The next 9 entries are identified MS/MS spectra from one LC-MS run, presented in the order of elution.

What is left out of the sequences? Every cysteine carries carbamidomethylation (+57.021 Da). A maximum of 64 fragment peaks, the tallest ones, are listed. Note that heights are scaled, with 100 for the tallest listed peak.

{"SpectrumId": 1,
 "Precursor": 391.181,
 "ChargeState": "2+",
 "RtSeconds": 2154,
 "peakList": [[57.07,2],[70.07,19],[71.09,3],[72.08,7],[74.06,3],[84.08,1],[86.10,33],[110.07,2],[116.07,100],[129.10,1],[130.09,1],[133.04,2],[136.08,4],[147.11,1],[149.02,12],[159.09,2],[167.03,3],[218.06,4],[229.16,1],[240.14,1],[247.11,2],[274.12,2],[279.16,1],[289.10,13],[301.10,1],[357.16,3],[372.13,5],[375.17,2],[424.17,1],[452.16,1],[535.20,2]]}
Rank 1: CGAYTLP
How sure: high, 99%
Modifications: only the fixed ones | Formula: C34H52N8O11S | Backbone bonds with an ion: 5 of 6 | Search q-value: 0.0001
Peak labels:
70.07 Imm-P
74.06 Imm-T
86.10 Imm-L/I
116.07 y1
133.04 a1
136.08 Imm-Y
218.06 b2
229.16 y2
289.10 b3
424.17 a4
452.16 b4
535.20 b5-H2O

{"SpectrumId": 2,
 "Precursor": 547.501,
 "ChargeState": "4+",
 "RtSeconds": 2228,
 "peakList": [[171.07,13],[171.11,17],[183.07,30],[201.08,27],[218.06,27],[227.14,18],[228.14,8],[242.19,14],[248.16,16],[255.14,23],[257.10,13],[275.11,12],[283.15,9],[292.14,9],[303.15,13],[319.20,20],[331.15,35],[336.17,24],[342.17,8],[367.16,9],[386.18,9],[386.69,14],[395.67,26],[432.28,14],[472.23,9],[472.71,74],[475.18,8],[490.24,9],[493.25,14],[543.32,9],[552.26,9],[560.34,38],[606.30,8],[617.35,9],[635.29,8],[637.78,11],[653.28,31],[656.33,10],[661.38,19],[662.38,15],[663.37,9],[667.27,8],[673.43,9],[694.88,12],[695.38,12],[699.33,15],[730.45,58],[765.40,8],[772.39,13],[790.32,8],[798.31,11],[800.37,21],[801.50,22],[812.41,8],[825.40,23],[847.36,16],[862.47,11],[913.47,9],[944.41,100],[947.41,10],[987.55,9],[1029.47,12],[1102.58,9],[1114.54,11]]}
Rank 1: TPGPHYFICGIPGHCTGGMK
How sure: fairly high, 90%
Modifications: only the fixed ones | Formula: C96H143N27O26S3 | Backbone bonds with an ion: 9 of 19 | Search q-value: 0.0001
Peak labels:
171.11 a2
228.14 a3
292.14 GPH internal
331.15 ICG internal
395.67 y7(2+)
472.23 b5-H2O
472.71 y9(2+)
490.24 b5
493.25 y5
552.26 PGPHY internal
635.29 b6-H2O
637.78 y12(2+)
653.28 y6
699.33 PGPHYF internal
800.37 b7
847.36 y8
913.47 b8
944.41 y9
1114.54 y11

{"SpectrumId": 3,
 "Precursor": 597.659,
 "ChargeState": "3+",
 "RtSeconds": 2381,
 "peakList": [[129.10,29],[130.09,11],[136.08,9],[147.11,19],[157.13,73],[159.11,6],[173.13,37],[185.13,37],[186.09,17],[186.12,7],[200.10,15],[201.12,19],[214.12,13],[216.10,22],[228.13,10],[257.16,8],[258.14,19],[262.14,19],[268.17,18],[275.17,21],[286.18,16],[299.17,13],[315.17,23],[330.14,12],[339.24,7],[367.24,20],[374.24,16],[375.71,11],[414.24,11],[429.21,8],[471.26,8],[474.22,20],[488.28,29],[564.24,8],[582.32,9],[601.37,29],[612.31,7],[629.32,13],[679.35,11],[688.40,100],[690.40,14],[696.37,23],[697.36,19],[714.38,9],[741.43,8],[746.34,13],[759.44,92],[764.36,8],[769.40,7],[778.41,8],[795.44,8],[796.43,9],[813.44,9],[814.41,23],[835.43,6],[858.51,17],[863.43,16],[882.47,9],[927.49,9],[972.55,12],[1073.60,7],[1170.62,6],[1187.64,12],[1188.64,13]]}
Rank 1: ANLLHALTNAGIKPDDK
How sure: fairly high, 90%
Modifications: none | Formula: C78H131N23O25 | Backbone bonds with an ion: 5 of 16 | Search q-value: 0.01
Peak labels:
129.10 y1-H2O
130.09 y1-NH3
147.11 y1
186.09 b2
262.14 y2
299.17 b3
474.22 y4

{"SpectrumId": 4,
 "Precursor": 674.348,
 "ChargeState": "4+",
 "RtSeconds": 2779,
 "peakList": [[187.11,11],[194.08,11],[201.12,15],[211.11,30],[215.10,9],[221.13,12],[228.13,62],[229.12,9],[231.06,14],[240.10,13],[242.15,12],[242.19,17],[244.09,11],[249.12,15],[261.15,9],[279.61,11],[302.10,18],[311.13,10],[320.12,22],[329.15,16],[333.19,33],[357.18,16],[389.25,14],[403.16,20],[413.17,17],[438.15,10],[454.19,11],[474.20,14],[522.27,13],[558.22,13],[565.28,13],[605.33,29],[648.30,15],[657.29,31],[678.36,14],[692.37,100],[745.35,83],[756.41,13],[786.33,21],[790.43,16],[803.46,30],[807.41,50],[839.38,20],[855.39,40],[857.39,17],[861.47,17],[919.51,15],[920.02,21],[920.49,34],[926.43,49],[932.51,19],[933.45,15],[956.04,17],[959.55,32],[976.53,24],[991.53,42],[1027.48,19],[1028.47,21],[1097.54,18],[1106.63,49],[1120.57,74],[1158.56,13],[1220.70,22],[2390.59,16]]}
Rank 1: HM(ox)LCVEAAAIERPITLKPGEEWK
How sure: fairly high, 90%
Modifications: oxidation on M2 | Formula: C119H192N32O35S2 | Backbone bonds with an ion: 7 of 22 | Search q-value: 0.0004
Peak labels:
279.61 b4(2+)
329.15 b5(2+)
333.19 y2
558.22 b4
648.30 y5
657.29 b5
745.35 y6
786.33 b6
919.51 y16(2+)
920.02 y16(2+) 13C

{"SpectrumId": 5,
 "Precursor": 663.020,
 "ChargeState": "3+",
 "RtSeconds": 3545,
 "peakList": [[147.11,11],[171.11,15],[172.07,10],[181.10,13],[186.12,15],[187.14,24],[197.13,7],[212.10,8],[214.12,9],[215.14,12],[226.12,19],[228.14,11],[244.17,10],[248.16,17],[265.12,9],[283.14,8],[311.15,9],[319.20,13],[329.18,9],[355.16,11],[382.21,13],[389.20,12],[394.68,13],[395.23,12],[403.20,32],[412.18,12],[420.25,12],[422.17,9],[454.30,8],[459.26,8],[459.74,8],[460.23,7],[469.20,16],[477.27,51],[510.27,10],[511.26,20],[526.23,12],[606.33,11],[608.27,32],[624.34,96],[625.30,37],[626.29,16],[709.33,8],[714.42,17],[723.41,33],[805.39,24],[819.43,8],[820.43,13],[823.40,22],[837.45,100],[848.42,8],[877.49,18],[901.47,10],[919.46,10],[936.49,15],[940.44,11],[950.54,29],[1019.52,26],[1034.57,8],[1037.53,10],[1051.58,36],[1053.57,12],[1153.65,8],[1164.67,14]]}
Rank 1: VGPQENPTLTINVFGTATK
How sure: high, 99%
Modifications: none | Formula: C88H143N23O29 | Backbone bonds with an ion: 14 of 18 | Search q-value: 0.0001
Peak labels:
147.11 y1
186.12 NV-CO internal
187.14 TL-CO internal
197.13 TL-H2O internal
212.10 NP internal
214.12 NV internal
215.14 TL internal
226.12 PQ internal
228.14 IN internal
248.16 y2
283.14 GPQ internal
319.20 y3
329.18 TIN internal
355.16 PQE internal
382.21 b4
412.18 GPQE internal
420.25 y4
459.26 y5-H2O
469.20 PQEN internal
477.27 y5
511.26 b5
606.33 y6-H2O
608.27 b6-NH3
624.34 y6
625.30 b6
723.41 y7
805.39 b8-H2O
819.43 y8-H2O
823.40 b8
837.45 y8
919.46 b9-NH3
936.49 b9
950.54 y9
1019.52 b10-H2O
1037.53 b10
1051.58 y10
1164.67 y11

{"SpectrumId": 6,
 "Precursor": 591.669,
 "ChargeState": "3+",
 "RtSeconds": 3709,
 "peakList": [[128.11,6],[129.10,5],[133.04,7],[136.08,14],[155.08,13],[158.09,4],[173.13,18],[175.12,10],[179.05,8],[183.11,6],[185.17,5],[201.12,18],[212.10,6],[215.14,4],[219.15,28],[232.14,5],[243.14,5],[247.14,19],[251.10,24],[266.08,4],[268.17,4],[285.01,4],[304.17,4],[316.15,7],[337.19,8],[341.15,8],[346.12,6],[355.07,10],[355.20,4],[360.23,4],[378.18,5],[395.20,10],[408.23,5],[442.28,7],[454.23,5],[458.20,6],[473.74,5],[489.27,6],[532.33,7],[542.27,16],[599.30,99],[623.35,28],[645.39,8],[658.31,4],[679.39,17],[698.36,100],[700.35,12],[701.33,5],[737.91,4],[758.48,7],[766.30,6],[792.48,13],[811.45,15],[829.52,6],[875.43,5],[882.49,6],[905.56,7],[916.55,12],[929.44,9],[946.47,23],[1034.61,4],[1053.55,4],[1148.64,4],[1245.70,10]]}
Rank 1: VTVDLPNELLFSAAKR
How sure: high, 99%
Modifications: none | Formula: C80H133N21O24 | Backbone bonds with an ion: 8 of 15 | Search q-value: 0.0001
Peak labels:
158.09 y1-NH3
173.13 a2
175.12 y1
183.11 b2-H2O
201.12 b2
532.33 y5
623.35 y11(2+)
679.39 y6
792.48 y7
905.56 y8
1034.61 y9
1245.70 y11

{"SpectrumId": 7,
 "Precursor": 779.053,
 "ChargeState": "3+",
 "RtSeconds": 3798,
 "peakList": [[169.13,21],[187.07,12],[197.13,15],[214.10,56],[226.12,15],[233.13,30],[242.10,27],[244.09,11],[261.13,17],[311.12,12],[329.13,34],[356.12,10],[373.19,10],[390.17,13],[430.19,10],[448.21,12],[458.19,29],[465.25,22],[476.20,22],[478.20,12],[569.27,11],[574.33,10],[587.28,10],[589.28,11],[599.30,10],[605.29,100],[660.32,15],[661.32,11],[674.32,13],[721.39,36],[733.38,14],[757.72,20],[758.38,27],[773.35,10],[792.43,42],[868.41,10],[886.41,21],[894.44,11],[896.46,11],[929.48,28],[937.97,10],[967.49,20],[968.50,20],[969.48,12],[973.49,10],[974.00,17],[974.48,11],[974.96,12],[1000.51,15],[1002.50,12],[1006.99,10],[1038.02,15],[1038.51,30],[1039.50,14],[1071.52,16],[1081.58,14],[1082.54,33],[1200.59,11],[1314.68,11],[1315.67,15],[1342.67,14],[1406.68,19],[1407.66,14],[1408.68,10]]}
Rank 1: M(ox)LEAIEREFEAAHAGFEQLK
How sure: fairly high, 90%
Modifications: oxidation on M1 | Formula: C103H159N27O33S | Backbone bonds with an ion: 8 of 19 | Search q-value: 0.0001
Peak labels:
197.13 b2-CH4SO
233.13 a2
261.13 b2
390.17 b3
465.25 y8(2+)
721.39 y6
757.72 p-CH4SO(3+)
792.43 y7
929.48 y8
937.97 y16(2+)
973.49 y17(2+)
1000.51 y9
1038.02 y18(2+)
1038.51 y18(2+) 13C
1200.59 y11
1342.67 b12-CH4SO
1406.68 b12

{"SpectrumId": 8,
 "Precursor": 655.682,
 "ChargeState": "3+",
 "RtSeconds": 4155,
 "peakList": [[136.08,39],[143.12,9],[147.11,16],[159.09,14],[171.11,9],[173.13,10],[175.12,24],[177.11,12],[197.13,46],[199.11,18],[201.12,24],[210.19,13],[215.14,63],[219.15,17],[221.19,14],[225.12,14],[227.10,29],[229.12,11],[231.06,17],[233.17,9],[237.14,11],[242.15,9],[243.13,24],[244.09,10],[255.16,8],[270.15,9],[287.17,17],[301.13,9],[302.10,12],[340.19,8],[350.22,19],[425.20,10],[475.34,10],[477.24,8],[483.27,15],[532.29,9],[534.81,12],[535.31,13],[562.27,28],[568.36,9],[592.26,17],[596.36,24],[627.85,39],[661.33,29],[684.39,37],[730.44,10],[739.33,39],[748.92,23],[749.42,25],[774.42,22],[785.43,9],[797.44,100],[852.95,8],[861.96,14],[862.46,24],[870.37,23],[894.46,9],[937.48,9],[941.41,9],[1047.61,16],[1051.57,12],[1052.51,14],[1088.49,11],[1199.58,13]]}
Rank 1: ELEPEIWAVGLRNPWR
How sure: fairly high, 90%
Modifications: none | Formula: C91H137N25O24 | Backbone bonds with an ion: 7 of 15 | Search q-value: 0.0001
Peak labels:
159.09 Imm-W
175.12 y1
215.14 a2
225.12 b2-H2O
243.13 b2
340.19 LEP internal
534.81 y9(2+)
627.85 y10(2+)
684.39 y11(2+)
748.92 y12(2+)
749.42 y12(2+) 13C
797.44 y13(2+)
852.95 y14-H2O(2+)
861.96 y14(2+)
862.46 y14(2+) 13C
1051.57 y9-NH3

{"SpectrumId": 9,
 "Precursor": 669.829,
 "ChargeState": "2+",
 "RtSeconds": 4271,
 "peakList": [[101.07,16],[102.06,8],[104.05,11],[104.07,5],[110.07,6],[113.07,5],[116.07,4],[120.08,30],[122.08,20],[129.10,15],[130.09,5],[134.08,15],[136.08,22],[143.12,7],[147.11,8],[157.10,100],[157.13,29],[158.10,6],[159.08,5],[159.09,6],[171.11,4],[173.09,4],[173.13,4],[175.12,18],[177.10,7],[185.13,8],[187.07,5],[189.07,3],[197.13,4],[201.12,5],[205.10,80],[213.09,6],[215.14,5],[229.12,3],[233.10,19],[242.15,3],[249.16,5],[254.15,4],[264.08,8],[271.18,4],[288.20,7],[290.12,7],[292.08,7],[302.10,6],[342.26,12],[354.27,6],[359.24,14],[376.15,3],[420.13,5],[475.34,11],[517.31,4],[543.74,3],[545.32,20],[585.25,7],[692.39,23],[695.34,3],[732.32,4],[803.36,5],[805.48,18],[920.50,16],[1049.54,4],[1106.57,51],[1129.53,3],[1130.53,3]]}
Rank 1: TMGEDLFWALR
How sure: fairly high, 85%
Competing matches: TMGEDLFWAIR, very low, 10%
Modifications: none | Formula: C61H91N15O17S | Backbone bonds with an ion: 9 of 10 | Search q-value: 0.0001
Peak labels (first sequence):
102.06 Imm-E
104.05 Imm-M
120.08 Imm-F
157.13 AL-CO internal
159.08 GE-CO internal
159.09 Imm-W
175.12 y1
185.13 AL internal
187.07 GE internal
189.07 MG internal
201.12 DL-CO internal
205.10 a2
229.12 DL internal
233.10 b2
271.18 y2-NH3
288.20 y2
290.12 b3
302.10 GED internal
359.24 y3
545.32 y4
692.39 y5
805.48 y6
920.50 y7
1049.54 y8
1106.57 y9

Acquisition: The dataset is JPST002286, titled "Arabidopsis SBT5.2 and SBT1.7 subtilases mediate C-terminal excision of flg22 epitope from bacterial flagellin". Recorded for this sample: organism: Arabidopsis thaliana; strain: Columbia; material: submerged culture medium; genotype: wild type; medium: B5 liquid medium with 1% sucrose; extract: Lys-C/trypsin digest. Digest: trypsin. MS2 spectra: HCD, acquired on Q Exactive.